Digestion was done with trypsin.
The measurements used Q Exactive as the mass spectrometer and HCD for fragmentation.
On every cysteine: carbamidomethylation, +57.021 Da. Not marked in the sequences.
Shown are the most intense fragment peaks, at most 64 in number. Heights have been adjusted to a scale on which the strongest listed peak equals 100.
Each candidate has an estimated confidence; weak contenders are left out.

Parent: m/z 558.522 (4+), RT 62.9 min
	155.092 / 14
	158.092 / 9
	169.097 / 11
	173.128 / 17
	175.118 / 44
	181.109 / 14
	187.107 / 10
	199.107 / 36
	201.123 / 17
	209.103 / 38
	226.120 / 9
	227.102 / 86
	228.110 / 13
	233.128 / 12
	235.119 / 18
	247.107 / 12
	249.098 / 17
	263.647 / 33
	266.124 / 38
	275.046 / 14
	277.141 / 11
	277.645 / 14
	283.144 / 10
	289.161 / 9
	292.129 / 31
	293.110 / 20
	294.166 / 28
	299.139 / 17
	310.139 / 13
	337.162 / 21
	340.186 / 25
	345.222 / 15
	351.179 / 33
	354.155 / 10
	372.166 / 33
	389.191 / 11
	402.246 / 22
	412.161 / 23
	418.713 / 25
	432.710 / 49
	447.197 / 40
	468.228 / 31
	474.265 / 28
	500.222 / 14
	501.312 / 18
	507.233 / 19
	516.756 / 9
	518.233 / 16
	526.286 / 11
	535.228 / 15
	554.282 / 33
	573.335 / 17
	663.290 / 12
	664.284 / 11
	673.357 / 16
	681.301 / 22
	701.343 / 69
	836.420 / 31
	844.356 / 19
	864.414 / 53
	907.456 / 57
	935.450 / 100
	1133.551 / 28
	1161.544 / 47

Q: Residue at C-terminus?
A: Tyrosine [Y].

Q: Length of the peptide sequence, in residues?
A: A total of 17 residues.

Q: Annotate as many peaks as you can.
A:
| m/z | ion |
|---|---|
| 187.11 | b(3)-H2O 2+ |
| 277.14 | b(2)-NH3 |
| 277.65 | b(4) 2+ |
| 292.13 | y(2)-H2O |
| 293.11 | y(2)-NH3 |
| 294.17 | b(2) |
| 310.14 | y(2) |
| 337.16 | internal AHQ |
| 340.19 | internal PEL |
| 351.18 | b(5) 2+ |
| 372.17 | internal YAH |
| 432.71 | b(6) 2+ |
| 447.20 | y(3) |
| 468.23 | b(7) 2+ |
| 500.22 | y(4)-H2O |
| 516.76 | b(8) 2+ |
| 518.23 | y(4) |
| 526.29 | a(4) |
| 535.23 | internal YYAH |
| 554.28 | b(4) |
| 673.36 | a(5) |
| 681.30 | y(5) |
| 701.34 | b(5) |
| 836.42 | a(6) |
| 844.36 | y(6) |
| 864.41 | b(6) |
| 907.46 | a(7) |
| 935.45 | b(7) |
| 1133.55 | a(9) |
| 1161.54 | b(9) |

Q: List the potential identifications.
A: RHPYFYAPELLYYAHQY
Match confidence: very high
Close rivals: none

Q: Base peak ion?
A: m/z 935.450, ion b(7), the first 7 residues (RHPYFYA), charge 1+.

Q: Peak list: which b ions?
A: b2, b4, b5, b6, b7, b8 and b9.